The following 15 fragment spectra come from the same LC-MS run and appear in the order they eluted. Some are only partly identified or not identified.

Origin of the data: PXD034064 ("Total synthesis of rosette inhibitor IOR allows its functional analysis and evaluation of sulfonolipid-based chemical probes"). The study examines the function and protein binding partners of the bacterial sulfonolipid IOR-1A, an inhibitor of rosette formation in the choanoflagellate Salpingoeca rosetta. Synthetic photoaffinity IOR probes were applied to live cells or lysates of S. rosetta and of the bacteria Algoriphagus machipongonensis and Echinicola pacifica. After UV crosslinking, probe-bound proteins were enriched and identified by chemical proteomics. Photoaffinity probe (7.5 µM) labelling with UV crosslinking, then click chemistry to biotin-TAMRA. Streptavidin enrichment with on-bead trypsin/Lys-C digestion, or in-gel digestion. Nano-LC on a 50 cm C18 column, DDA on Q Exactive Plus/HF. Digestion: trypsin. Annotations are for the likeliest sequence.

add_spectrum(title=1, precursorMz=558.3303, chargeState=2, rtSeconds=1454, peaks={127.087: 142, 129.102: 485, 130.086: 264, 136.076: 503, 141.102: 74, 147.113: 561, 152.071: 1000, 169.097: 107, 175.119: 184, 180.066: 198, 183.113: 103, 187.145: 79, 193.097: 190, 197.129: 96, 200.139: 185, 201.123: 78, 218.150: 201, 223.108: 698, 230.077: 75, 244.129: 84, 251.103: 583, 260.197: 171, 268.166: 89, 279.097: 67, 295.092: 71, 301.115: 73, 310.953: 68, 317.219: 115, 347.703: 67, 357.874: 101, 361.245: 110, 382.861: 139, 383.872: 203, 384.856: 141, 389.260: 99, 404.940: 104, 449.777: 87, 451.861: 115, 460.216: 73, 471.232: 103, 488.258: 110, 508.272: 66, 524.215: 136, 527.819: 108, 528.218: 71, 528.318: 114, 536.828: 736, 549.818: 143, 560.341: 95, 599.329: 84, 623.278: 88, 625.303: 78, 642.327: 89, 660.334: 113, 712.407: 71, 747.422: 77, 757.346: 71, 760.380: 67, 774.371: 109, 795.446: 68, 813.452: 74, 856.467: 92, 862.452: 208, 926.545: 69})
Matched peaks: 147.113 -> y1 +K, 260.197 -> y2 +L, 361.245 -> y3 +T, 471.232 -> b4, 642.327 -> b5 +K[Carbamyl], 856.467 -> b7 +IT, 129.102 -> y1-H2O, 130.086 -> y1-NH3, 625.303 -> b5-NH3, 549.818 -> precursor-NH3^2
Peptide candidates:
1. RGQEK[Carbamyl]ITLK: tentative

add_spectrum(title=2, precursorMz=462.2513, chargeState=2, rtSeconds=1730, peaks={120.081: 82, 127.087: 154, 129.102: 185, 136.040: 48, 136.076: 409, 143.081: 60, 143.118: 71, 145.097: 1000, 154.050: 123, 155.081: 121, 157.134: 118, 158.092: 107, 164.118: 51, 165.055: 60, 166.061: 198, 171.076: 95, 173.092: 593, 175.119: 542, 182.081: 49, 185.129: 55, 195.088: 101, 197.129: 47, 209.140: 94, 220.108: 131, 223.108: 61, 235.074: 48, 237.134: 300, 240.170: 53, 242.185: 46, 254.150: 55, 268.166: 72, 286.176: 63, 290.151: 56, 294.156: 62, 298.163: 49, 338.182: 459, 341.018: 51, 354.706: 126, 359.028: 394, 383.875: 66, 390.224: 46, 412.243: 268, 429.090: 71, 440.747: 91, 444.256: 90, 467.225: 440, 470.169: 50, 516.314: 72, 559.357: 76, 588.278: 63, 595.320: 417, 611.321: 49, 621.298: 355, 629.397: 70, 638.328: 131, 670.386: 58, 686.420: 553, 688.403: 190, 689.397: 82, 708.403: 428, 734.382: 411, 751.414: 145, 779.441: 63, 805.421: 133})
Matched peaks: -
Peptide candidates: unknown

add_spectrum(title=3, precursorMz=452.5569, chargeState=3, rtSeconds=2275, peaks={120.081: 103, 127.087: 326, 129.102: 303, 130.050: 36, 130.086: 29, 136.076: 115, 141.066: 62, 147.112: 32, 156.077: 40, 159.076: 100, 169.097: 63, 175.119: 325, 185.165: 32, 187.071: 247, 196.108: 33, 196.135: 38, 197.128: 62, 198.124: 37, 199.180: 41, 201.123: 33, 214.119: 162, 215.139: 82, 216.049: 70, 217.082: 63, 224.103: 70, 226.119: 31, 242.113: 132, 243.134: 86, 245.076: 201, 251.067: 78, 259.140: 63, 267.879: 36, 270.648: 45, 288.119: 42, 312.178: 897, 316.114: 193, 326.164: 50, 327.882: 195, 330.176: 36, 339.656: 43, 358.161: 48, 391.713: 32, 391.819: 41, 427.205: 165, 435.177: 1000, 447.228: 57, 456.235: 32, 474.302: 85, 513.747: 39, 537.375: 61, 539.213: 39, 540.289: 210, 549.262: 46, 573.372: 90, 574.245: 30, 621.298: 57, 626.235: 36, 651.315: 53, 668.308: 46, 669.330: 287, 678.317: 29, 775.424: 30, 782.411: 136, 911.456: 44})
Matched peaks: 175.119 -> y1 +R, 312.178 -> y2 +H, 427.205 -> y3 +D, 540.289 -> y4 +I, 270.648 -> y4^2, 669.330 -> y5 +E, 782.411 -> y6 +L, 391.713 -> y6^2, 911.456 -> y7 +E, 456.235 -> y7^2, 513.747 -> y8^2 +D, 549.262 -> y9^2 +A, 259.140 -> b2 +SK[Carbamyl], 330.176 -> b3 +A, 574.245 -> b5 +DE, 651.315 -> y5-H2O, 326.164 -> y5-H2O^2, 447.228 -> y7-H2O^2, 242.113 -> b2-NH3, 316.114 -> ADE internal, 358.161 -> DEL internal
Peptide candidates:
1. SK[Carbamyl]ADELEIDHR: good
Matched intensity: 40%

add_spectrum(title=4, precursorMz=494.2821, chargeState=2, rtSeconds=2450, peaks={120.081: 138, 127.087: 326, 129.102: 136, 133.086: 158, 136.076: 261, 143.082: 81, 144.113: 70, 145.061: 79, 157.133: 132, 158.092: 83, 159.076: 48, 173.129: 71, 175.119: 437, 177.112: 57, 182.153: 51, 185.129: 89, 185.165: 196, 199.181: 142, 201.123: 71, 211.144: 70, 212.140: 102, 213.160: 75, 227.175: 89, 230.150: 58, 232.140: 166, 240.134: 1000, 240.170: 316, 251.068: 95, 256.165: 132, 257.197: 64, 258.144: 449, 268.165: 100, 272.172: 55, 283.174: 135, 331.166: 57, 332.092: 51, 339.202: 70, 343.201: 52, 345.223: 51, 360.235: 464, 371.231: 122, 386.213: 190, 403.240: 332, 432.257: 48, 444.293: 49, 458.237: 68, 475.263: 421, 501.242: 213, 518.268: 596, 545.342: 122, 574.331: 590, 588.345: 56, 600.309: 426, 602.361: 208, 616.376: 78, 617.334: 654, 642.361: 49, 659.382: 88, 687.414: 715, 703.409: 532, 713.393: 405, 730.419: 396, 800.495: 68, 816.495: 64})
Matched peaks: 175.119 -> y1 +R, 232.140 -> y2 +G, 403.240 -> y3 +K[Carbamyl], 518.268 -> y4 +D, 617.334 -> y5 +V, 730.419 -> y6 +L, 145.061 -> b2 +GS, 258.144 -> b3 +I, 371.231 -> b4 +L, 158.092 -> y1-NH3, 386.213 -> y3-NH3, 501.242 -> y4-NH3, 600.309 -> y5-NH3, 713.393 -> y6-NH3, 240.134 -> b3-H2O, 230.150 -> a3, 173.129 -> SI-CO internal, 185.165 -> LV-CO internal, 199.181 -> IL-CO internal, 201.123 -> SI internal, 213.160 -> LV internal, 227.175 -> IL internal
Peptide candidates:
1. GSILVDK[Carbamyl]GR: good
Matched intensity: 49%

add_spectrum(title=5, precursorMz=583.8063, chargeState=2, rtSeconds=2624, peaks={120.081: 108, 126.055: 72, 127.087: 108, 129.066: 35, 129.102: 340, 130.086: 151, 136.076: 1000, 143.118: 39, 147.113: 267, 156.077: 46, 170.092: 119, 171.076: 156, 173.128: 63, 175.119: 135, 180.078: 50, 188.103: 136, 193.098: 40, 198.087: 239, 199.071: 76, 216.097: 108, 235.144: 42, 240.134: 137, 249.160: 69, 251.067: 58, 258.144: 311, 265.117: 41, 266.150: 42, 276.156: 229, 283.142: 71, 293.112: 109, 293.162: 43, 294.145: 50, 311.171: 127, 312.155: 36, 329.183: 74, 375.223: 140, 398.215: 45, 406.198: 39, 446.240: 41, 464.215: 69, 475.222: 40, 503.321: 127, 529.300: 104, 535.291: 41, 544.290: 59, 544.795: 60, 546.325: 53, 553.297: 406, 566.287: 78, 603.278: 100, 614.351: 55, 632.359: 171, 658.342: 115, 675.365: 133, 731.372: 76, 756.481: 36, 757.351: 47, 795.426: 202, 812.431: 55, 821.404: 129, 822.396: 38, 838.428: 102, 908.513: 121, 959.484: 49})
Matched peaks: 147.113 -> y1 +K, 276.156 -> y2 +E, 375.223 -> y3 +V, 546.325 -> y4 +K[Carbamyl], 675.365 -> y5 +E, 838.428 -> y6 +Y, 216.097 -> b2 +QS, 329.183 -> b3 +L, 446.240 -> b7^2, 129.102 -> y1-H2O, 130.086 -> y1-NH3, 258.144 -> y2-H2O, 529.300 -> y4-NH3, 658.342 -> y5-NH3, 821.404 -> y6-NH3, 198.087 -> b2-H2O, 199.071 -> b2-NH3, 311.171 -> b3-H2O, 312.155 -> b3-NH3, 475.222 -> b4-NH3, 603.278 -> b5-H2O, 188.103 -> a2, 265.117 -> YE-CO internal, 293.112 -> YE internal, 406.198 -> LYE internal, 464.215 -> YEK[Carbamyl] internal, 136.076 -> immonium Y
Peptide candidates:
1. QSLYEK[Carbamyl]VEK: good
Matched intensity: 58%

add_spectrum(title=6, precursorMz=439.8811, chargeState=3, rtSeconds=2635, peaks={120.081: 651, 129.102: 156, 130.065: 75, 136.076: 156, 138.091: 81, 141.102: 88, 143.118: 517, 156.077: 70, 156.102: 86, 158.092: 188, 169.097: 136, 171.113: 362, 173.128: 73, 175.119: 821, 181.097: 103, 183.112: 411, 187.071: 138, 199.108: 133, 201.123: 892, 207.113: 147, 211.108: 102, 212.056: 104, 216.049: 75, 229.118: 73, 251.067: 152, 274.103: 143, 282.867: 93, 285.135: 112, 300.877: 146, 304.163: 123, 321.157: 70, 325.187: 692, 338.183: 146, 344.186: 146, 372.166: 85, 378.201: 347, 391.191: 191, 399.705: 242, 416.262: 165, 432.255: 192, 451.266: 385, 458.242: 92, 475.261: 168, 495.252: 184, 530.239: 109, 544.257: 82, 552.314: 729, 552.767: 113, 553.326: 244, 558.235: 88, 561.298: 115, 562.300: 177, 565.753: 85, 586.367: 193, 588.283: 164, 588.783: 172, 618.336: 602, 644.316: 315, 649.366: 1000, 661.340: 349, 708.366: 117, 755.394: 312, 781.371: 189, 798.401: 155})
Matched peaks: -
Peptide candidates: unidentified

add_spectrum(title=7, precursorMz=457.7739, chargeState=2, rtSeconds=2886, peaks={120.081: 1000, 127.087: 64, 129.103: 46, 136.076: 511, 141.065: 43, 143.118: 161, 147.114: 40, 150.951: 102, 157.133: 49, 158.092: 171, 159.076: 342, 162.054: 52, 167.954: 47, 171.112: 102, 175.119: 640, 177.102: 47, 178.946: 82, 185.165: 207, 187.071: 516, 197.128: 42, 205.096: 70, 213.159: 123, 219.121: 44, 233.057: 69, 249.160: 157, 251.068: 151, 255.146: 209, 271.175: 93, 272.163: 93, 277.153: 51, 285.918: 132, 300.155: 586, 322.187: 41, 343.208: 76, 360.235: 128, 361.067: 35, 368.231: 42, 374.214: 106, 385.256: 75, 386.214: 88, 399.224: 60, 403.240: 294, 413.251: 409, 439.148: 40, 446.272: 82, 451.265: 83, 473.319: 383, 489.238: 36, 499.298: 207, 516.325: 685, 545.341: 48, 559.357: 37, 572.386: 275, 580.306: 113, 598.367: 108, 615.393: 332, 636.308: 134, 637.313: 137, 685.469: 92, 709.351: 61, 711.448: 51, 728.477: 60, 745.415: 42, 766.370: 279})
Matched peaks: 175.119 -> y1 +R, 403.240 -> y3 +GK[Carbamyl], 516.325 -> y4 +L, 615.393 -> y5 +V, 728.477 -> y6 +L, 187.071 -> b2 +DA, 300.155 -> b3 +L, 399.224 -> b4 +V, 158.092 -> y1-NH3, 386.214 -> y3-NH3, 499.298 -> y4-NH3, 598.367 -> y5-NH3, 711.448 -> y6-NH3, 159.076 -> a2, 272.163 -> a3
Peptide candidates:
1. DALVLGK[Carbamyl]R: good
Matched intensity: 40%

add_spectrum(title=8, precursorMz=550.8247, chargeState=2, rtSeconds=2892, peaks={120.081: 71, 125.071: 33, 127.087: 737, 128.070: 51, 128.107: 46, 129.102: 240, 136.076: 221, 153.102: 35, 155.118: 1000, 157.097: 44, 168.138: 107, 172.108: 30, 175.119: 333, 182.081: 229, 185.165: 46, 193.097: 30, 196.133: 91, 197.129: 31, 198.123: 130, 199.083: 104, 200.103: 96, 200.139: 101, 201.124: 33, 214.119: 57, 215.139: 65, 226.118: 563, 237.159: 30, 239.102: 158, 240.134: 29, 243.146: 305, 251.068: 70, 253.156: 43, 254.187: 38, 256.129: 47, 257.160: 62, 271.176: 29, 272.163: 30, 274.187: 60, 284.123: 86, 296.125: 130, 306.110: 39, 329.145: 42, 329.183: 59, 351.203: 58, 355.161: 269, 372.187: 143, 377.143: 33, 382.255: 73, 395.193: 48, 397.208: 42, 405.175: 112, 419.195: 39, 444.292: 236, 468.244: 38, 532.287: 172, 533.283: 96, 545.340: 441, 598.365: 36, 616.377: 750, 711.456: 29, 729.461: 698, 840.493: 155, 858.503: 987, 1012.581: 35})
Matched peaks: 175.119 -> y1 +R, 274.187 -> y2 +V, 444.292 -> y4 +GL, 545.340 -> y5 +T, 616.377 -> y6 +A, 729.461 -> y7 +L, 858.503 -> y8 +E, 243.146 -> b2 +AK[Carbamyl], 372.187 -> b3 +E, 329.183 -> b6^2 +LAT, 257.160 -> y2-NH3, 598.365 -> y6-H2O, 711.456 -> y7-H2O, 840.493 -> y8-H2O, 1012.581 -> y9-NH3, 226.118 -> b2-NH3, 355.161 -> b3-NH3, 468.244 -> b4-NH3
Peptide candidates:
1. AK[Carbamyl]ELATGLVR: good
Matched intensity: 51%

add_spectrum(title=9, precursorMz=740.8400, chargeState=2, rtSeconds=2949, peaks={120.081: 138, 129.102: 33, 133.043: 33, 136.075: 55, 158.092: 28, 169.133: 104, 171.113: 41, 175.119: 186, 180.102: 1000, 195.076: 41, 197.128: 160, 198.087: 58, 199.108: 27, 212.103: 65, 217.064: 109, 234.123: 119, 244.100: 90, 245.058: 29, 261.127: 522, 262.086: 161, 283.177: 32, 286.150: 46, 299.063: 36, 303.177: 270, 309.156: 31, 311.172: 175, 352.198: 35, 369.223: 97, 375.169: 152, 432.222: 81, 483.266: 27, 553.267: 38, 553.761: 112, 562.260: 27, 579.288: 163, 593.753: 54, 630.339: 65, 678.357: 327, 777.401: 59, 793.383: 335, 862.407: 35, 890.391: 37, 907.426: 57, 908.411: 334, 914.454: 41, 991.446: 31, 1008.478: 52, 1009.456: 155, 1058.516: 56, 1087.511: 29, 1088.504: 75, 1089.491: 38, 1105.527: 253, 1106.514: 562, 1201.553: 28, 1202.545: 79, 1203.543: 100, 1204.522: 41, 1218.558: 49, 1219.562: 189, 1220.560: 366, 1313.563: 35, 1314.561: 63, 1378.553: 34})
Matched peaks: 175.119 -> y1 +R, 303.177 -> y2 +Q, 432.222 -> y3 +E, 579.288 -> y4 +F, 678.357 -> y5 +V, 793.383 -> y6 +D, 908.411 -> y7 +N[Deamidated], 1009.456 -> y8 +T, 1106.514 -> y9 +P, 553.761 -> y9^2, 1220.560 -> y10 +N, 261.127 -> b2 +IM[Oxidation], 375.169 -> b3 +N, 158.092 -> y1-NH3, 286.150 -> y2-NH3, 562.260 -> y4-NH3, 991.446 -> y8-H2O, 1088.504 -> y9-H2O, 1089.491 -> y9-NH3, 1202.545 -> y10-H2O, 197.128 -> b2-CH4SO, 311.172 -> b3-CH4SO, 171.113 -> PT-CO internal, 199.108 -> PT internal, 212.103 -> NP internal, 262.086 -> M[Oxidation]N internal, 120.081 -> immonium F, 1203.543 -> y10-H2O M+1
Peptide candidates:
1. IM[Oxidation]NPTN[Deamidated]DVFEQR: good
Matched intensity: 60%

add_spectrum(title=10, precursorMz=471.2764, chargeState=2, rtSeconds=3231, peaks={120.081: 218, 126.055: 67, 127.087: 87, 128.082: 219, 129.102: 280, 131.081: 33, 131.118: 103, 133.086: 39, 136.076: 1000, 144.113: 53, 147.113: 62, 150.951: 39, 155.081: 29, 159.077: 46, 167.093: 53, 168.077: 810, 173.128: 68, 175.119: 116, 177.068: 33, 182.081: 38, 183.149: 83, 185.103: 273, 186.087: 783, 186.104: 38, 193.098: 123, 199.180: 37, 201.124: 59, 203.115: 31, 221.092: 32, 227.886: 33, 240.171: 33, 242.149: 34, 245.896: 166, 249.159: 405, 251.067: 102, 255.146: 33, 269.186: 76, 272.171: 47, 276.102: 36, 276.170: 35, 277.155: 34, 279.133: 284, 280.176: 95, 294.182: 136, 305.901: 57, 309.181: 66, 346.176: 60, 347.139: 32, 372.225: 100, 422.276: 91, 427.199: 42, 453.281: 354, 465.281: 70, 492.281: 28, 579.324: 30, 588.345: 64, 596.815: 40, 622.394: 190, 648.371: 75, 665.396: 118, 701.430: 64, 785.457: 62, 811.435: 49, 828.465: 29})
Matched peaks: 147.113 -> y1 +K, 294.182 -> y2 +F, 465.281 -> y3 +K[Carbamyl], 665.396 -> y5 +SI, 828.465 -> y6 +Y, 277.155 -> b2 +IY, 648.371 -> b5 +SIK[Carbamyl], 129.102 -> y1-H2O, 276.170 -> y2-H2O, 811.435 -> y6-NH3, 346.176 -> b3-H2O, 249.159 -> a2, 372.225 -> SIK[Carbamyl] internal, 120.081 -> immonium F, 136.076 -> immonium Y
Peptide candidates:
1. IYSIK[Carbamyl]FK: fair

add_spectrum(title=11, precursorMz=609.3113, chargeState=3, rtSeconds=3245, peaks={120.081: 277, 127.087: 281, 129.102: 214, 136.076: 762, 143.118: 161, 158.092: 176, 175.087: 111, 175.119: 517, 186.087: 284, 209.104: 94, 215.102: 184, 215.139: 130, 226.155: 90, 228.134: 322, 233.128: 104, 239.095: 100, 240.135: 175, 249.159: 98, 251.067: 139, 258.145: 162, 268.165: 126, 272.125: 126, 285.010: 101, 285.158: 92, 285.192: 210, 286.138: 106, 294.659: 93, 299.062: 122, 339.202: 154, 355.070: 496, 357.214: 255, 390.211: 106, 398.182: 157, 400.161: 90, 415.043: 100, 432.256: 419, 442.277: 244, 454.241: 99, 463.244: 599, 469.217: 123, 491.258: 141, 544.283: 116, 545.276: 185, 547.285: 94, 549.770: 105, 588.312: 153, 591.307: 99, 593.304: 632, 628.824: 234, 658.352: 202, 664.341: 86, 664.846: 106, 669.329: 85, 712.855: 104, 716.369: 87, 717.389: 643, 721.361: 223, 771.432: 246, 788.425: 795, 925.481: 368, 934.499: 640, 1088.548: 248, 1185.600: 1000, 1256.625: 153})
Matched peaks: 175.119 -> y1 +R, 432.256 -> y4 +SAV, 547.285 -> y5 +D, 717.389 -> y7 +GL, 788.425 -> y8 +A, 925.481 -> y9 +H, 463.244 -> y9^2, 1088.548 -> y10 +Y, 1185.600 -> y11 +P, 593.304 -> y11^2, 628.824 -> y12^2 +A, 664.341 -> y13^2 +A, 721.361 -> y14^2 +N, 215.102 -> b2 +VN[Deamidated], 272.125 -> b3 +G, 158.092 -> y1-NH3, 454.241 -> y9-H2O^2, 712.855 -> y14-NH3^2, 186.087 -> NA internal, 209.104 -> HA internal, 228.134 -> IN internal, 240.135 -> AAP internal, 258.145 -> SAV internal, 285.158 -> GIN internal, 286.138 -> N[Deamidated]GI internal, 398.182 -> PYH internal, 469.217 -> APYH internal, 136.076 -> immonium Y, 664.846 -> y13^2 M+1
Peptide candidates:
1. VN[Deamidated]GINAAPYHAGLDSAVR: firm
Matched intensity: 60%

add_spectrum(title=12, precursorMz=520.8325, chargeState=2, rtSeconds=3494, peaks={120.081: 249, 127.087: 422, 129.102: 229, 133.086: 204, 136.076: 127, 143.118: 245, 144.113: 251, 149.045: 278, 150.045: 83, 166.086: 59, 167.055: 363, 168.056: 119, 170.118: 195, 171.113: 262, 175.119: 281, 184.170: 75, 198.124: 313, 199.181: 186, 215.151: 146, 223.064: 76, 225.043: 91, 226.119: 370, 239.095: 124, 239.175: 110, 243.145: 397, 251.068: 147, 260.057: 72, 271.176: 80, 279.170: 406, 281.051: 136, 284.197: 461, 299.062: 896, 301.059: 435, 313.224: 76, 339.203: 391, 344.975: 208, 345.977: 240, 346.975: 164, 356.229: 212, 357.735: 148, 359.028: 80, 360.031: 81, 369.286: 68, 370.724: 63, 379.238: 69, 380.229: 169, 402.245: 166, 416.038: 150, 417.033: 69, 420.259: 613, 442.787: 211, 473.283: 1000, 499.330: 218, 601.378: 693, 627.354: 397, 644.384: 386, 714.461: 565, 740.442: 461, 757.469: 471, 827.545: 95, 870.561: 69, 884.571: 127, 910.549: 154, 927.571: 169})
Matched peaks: 175.119 -> y1 +R, 402.245 -> y3 +NL, 473.283 -> y4 +A, 644.384 -> y5 +K[Carbamyl], 757.469 -> y6 +L, 379.238 -> y6^2, 870.561 -> y7 +I, 927.571 -> y8 +G, 171.113 -> b2 +LG, 284.197 -> b3 +I, 271.176 -> y2-NH3, 627.354 -> y5-NH3, 740.442 -> y6-NH3, 370.724 -> y6-NH3^2, 910.549 -> y8-NH3, 143.118 -> a2, 356.229 -> LK[Carbamyl]A internal
Peptide candidates:
1. LGILK[Carbamyl]ANLR: good
Matched intensity: 31%

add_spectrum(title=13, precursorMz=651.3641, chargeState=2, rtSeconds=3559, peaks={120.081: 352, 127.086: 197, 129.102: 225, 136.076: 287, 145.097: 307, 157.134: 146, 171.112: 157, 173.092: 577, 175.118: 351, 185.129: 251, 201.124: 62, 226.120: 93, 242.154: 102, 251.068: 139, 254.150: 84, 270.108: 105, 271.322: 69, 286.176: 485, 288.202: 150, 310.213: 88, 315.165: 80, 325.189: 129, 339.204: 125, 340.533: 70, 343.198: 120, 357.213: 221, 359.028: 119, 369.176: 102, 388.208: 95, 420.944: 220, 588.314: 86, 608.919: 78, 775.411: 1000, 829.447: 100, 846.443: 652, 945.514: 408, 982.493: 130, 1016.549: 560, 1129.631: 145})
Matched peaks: 175.118 -> y1 +R, 775.411 -> y6, 388.208 -> y6^2, 846.443 -> y7 +A, 945.514 -> y8 +V, 1016.549 -> y9 +A, 1129.631 -> y10 +I, 173.092 -> b2 +TA, 286.176 -> b3 +I, 357.213 -> b4 +A, 339.204 -> b4-H2O, 145.097 -> a2, 157.134 -> AI-CO internal, 171.112 -> AV internal, 185.129 -> AI internal, 201.124 -> VT internal
Peptide candidates:
1. TAIAVAPVTTW[Oxidation]R: fair

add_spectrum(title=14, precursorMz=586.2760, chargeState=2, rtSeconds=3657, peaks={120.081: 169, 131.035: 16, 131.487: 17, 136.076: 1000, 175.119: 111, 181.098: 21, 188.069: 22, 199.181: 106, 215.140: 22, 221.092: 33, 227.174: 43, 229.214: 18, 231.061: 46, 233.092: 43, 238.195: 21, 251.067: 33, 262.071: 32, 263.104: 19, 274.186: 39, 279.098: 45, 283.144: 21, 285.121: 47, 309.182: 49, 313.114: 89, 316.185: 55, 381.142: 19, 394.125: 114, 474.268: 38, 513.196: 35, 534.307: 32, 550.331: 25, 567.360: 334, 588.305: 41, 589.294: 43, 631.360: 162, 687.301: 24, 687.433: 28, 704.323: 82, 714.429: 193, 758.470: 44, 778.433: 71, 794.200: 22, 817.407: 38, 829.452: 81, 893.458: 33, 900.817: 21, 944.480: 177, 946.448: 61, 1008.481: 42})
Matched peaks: 175.119 -> y1 +R, 274.186 -> y2 +V, 534.307 -> y4 +M[Oxidation]I, 631.360 -> y5 +P, 316.185 -> y5^2, 778.433 -> y6 +F, 893.458 -> y7 +D, 1008.481 -> y8 +N[Deamidated], 279.098 -> b2 +YN[Deamidated], 394.125 -> b3 +D, 567.360 -> y5-CH4SO, 714.429 -> y6-CH4SO, 829.452 -> y7-CH4SO, 944.480 -> y8-CH4SO, 262.071 -> b2-NH3, 231.061 -> N[Deamidated]D internal, 263.104 -> DF internal, 120.081 -> immonium F, 136.076 -> immonium Y
Peptide candidates:
1. YN[Deamidated]DFPM[Oxidation]IVR: firm
Matched intensity: 71%

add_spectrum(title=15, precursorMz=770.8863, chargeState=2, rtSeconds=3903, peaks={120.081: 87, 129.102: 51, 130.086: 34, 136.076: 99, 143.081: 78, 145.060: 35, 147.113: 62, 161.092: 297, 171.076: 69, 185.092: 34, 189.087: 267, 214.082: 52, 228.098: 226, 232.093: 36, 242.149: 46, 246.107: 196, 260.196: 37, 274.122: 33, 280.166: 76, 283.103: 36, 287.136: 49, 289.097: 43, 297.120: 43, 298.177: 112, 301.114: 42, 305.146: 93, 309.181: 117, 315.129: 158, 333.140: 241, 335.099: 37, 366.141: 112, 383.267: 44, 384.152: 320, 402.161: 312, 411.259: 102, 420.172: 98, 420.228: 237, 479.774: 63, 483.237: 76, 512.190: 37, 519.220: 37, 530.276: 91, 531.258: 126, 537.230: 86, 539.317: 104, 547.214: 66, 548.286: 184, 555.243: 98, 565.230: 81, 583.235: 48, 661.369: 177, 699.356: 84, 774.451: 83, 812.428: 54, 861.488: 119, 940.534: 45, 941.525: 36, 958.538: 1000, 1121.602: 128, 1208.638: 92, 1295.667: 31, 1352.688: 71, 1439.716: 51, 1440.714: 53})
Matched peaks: 147.113 -> y1 +K, 260.196 -> y2 +L, 861.488 -> y7, 958.538 -> y8 +P, 479.774 -> y8^2, 1121.602 -> y9 +Y, 1208.638 -> y10 +S, 232.093 -> b3 +SSG, 333.140 -> b4 +T, 420.172 -> b5 +S, 583.235 -> b6 +Y, 129.102 -> y1-H2O, 130.086 -> y1-NH3, 940.534 -> y8-H2O, 214.082 -> b3-H2O, 315.129 -> b4-H2O, 402.161 -> b5-H2O, 565.230 -> b6-H2O, 305.146 -> a4, 555.243 -> a6, 228.098 -> SGT-H2O internal, 246.107 -> SGT internal, 136.076 -> immonium Y
Peptide candidates:
1. SSGTSYPDVLK[+43.0058]CLK: tentative